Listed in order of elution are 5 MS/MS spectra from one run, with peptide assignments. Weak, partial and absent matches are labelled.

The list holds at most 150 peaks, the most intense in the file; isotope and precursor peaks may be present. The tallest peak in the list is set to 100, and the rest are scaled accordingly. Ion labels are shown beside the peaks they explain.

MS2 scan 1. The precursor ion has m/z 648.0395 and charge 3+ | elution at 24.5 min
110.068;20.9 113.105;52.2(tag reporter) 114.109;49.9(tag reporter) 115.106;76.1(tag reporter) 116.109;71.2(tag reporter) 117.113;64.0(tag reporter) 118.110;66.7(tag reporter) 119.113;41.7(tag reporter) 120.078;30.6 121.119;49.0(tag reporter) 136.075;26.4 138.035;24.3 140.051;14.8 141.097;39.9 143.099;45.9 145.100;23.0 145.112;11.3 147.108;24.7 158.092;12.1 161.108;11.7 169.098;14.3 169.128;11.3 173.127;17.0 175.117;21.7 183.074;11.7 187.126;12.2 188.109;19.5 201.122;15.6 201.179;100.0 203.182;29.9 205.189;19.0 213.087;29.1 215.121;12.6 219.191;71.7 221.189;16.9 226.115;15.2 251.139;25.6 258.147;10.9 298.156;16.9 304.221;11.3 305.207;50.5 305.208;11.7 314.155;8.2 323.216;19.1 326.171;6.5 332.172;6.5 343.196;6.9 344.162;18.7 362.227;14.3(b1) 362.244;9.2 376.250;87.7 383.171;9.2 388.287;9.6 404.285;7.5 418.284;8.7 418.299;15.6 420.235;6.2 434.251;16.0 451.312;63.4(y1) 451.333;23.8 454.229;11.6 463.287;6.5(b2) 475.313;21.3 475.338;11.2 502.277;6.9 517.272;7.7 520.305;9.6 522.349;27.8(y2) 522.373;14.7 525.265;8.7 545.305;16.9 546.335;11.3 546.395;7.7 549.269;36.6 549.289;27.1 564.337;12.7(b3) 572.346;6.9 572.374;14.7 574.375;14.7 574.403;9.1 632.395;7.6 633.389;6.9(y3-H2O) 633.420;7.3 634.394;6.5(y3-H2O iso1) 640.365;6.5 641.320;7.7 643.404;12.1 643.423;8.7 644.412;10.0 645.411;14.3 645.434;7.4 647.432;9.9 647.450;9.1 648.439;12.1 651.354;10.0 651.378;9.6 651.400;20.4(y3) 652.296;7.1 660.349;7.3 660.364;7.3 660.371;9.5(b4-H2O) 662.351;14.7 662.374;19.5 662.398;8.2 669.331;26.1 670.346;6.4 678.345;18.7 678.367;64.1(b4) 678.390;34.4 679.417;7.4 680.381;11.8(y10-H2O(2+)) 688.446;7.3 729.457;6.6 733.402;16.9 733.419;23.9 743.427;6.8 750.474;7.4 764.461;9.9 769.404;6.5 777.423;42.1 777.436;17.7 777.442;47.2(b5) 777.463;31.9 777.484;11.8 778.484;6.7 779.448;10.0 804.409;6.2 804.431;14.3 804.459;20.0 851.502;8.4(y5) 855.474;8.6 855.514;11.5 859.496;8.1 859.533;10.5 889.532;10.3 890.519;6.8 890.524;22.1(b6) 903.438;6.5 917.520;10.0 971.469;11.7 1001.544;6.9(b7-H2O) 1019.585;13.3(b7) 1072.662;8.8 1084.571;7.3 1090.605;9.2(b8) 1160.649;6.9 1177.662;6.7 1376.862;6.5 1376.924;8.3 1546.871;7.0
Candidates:
- [iTRAQ8plex]-GTTNVLEASLEAK[iTRAQ8plex] via the M+1 peak: 0.99

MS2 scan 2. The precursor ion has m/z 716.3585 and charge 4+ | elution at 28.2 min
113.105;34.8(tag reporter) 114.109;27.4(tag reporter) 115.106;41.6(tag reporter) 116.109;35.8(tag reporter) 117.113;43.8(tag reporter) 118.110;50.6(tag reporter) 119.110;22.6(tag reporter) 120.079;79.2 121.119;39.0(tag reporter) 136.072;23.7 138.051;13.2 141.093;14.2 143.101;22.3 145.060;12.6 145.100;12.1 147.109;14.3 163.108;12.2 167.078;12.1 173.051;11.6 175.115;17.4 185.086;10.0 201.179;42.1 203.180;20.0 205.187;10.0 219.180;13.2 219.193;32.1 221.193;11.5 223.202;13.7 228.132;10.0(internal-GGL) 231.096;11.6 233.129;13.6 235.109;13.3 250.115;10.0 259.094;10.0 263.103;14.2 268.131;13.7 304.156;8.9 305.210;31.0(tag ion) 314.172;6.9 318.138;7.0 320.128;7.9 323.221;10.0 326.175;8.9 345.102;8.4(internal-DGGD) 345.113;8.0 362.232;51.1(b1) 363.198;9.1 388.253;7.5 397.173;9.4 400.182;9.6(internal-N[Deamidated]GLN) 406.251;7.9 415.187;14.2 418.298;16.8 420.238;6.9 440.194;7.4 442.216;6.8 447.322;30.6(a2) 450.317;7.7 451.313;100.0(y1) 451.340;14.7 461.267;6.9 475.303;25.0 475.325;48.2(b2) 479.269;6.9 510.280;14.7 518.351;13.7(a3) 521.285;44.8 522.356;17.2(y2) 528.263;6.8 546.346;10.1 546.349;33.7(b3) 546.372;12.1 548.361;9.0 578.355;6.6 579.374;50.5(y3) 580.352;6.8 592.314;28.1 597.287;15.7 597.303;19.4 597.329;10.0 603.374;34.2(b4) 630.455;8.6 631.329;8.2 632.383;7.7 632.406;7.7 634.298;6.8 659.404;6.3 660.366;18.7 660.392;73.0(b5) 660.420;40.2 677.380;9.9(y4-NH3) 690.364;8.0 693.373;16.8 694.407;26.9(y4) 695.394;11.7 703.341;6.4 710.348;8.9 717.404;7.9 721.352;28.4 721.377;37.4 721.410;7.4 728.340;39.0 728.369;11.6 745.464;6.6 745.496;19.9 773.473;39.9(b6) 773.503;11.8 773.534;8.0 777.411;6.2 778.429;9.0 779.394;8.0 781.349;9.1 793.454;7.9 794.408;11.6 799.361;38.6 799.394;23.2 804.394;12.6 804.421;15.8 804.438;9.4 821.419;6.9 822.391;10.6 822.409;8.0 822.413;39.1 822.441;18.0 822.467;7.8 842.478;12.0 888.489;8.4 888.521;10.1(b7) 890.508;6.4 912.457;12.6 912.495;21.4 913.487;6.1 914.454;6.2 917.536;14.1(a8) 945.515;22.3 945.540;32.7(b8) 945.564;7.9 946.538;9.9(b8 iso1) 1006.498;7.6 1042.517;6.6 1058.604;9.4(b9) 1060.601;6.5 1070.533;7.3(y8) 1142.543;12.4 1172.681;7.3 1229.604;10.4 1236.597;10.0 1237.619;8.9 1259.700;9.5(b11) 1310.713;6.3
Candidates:
- [iTRAQ8plex]-GLAGGLN[Deamidated]GLNSSAM[Oxidation]IDGGDFDGAK[iTRAQ8plex]: 0.98

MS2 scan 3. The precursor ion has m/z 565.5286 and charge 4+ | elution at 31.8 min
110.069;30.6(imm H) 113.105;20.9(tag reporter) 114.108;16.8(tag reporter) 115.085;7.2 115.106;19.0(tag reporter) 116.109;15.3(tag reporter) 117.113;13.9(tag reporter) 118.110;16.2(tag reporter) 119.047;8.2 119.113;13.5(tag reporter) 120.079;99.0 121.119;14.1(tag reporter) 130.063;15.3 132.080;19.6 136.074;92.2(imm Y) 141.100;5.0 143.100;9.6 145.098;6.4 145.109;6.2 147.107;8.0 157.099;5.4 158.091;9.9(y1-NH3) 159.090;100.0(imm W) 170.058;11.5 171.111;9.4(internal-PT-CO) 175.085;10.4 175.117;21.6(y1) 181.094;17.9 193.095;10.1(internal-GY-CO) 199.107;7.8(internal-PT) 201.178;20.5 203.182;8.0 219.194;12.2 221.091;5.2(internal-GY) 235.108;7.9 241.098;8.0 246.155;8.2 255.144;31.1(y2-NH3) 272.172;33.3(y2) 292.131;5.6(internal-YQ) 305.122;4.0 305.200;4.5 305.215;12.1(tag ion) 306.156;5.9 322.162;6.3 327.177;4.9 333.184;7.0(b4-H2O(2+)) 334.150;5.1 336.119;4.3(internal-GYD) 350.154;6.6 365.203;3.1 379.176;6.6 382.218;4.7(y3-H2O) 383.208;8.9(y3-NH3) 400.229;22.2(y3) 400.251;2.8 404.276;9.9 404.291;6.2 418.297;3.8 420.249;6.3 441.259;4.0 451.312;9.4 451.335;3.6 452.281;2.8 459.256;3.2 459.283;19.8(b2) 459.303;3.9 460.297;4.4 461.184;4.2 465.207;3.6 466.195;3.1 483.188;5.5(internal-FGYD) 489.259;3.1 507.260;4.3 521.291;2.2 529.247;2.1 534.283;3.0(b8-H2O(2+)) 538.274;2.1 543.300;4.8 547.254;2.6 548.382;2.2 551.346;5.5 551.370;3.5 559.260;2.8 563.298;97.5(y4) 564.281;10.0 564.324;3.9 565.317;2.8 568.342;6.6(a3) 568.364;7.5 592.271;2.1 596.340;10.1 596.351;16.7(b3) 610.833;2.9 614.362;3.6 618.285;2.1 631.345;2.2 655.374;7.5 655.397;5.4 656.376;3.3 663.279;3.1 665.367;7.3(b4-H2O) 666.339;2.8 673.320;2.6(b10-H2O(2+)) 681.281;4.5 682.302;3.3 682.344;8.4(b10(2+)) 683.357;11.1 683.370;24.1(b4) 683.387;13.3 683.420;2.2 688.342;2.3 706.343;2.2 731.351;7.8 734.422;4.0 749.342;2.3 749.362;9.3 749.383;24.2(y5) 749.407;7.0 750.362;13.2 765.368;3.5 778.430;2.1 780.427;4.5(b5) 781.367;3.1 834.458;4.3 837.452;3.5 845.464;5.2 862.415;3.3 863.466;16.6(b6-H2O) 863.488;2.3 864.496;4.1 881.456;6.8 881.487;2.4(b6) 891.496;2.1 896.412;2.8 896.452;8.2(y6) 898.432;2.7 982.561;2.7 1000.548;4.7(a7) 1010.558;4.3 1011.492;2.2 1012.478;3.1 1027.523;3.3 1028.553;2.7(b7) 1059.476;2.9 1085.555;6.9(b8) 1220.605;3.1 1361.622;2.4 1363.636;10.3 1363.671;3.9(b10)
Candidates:
- [iTRAQ8plex]-PGHSPTFGYDFWYQPR: 0.99

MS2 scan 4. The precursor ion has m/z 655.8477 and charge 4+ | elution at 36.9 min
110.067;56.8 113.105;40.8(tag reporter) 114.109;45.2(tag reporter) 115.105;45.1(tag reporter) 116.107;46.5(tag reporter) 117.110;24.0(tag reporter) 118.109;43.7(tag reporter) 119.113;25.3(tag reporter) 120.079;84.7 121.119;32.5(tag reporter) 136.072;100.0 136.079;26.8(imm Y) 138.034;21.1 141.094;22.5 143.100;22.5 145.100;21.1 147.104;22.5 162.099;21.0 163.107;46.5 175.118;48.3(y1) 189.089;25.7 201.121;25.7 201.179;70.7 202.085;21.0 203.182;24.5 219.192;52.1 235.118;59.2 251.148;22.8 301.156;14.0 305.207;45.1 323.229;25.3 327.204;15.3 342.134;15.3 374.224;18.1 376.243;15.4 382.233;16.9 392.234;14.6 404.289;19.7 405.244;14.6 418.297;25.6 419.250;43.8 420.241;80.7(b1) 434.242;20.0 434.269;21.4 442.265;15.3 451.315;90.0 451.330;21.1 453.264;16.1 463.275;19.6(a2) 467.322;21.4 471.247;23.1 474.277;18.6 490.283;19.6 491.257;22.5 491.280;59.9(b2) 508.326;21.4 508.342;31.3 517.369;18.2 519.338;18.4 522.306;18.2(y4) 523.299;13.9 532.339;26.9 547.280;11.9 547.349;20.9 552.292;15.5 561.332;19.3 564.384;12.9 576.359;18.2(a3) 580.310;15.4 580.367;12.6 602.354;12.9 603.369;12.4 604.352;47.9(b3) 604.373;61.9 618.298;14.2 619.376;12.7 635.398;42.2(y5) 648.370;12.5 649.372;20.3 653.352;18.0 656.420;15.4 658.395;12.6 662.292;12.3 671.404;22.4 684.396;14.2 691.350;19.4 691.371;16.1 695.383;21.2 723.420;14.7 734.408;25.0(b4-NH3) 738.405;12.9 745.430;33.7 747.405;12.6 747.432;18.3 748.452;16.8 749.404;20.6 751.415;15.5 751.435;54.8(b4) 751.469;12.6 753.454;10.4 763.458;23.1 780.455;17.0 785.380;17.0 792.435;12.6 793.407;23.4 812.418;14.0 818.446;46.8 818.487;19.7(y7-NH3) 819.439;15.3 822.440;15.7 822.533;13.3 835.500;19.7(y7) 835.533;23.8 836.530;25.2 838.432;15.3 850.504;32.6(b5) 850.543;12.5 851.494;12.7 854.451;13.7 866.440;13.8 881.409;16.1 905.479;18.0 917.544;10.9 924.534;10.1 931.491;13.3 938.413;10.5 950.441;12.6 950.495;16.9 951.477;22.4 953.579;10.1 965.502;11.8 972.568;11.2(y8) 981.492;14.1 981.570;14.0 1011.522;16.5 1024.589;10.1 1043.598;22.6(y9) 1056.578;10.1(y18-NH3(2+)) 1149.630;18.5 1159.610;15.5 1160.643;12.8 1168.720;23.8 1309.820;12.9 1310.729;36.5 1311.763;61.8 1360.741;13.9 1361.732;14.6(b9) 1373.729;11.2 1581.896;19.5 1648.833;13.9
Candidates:
- [iTRAQ8plex]-N[Deamidated]ALFVPHYNTNAHSIIYALR via the M+1 peak: 0.60
- [iTRAQ8plex]-N[Deamidated]ALFVPHYNTN[Deamidated]AHSIIYALR: 0.20
- [iTRAQ8plex]-N[Deamidated]ALFVPHYN[Deamidated]TNAHSIIYALR: 0.10

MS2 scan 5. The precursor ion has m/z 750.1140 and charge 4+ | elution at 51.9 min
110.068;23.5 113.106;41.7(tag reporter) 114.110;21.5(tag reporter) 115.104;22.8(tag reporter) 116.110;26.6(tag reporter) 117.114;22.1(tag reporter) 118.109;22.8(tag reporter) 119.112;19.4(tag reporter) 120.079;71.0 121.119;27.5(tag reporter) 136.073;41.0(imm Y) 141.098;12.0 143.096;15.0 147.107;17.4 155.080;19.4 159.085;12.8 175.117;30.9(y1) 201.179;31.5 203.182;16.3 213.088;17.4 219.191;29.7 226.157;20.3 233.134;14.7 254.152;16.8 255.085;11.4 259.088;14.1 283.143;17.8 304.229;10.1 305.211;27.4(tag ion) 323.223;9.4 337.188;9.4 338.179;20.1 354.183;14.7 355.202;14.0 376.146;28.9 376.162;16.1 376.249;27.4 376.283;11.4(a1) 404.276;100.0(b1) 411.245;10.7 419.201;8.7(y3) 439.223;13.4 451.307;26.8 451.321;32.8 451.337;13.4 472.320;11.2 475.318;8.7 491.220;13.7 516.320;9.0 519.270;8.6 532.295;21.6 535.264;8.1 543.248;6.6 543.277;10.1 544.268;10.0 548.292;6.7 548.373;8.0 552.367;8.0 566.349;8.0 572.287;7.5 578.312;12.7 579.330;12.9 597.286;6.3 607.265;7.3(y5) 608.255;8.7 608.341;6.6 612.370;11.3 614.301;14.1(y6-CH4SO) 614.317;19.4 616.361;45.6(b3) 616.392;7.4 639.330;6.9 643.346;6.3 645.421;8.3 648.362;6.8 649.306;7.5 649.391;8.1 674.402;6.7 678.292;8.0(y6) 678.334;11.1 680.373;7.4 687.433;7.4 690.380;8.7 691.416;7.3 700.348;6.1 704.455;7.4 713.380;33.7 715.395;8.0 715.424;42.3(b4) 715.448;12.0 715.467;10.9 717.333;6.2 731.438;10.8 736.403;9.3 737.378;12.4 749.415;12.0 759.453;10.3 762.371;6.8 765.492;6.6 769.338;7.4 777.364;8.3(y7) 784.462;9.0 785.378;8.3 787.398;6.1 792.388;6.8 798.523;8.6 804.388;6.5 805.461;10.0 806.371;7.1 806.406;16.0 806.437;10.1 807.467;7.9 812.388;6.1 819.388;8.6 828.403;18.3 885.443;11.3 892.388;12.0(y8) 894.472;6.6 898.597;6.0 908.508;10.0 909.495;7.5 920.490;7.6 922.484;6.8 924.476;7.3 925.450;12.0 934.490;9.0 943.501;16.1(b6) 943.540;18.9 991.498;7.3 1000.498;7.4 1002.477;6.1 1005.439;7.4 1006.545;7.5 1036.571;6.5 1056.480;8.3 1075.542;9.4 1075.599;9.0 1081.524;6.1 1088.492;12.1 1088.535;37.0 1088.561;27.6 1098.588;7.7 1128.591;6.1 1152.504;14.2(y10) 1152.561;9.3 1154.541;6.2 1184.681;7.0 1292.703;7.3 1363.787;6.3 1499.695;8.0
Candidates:
- [iTRAQ8plex]-VPDVPMPGVAGGMFSVPYDVAGMPM[Oxidation]R: 0.80
- [iTRAQ8plex]-VPDVPMPGVAGGMFSVPYDVAGM[Oxidation]PMR: 0.05
The fragments leave the site open.

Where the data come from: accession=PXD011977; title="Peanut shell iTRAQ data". Species: Arachis hypogaea. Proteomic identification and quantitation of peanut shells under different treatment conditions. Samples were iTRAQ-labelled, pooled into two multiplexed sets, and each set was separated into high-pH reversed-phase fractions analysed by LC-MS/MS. Recorded for this sample: run type: fraction series; material: shell; extract: high-pH reversed-phase peptide fraction; itraq channels: mixed treatment conditions. The proteins had been digested by trypsin. Which instrument? TripleTOF 5600.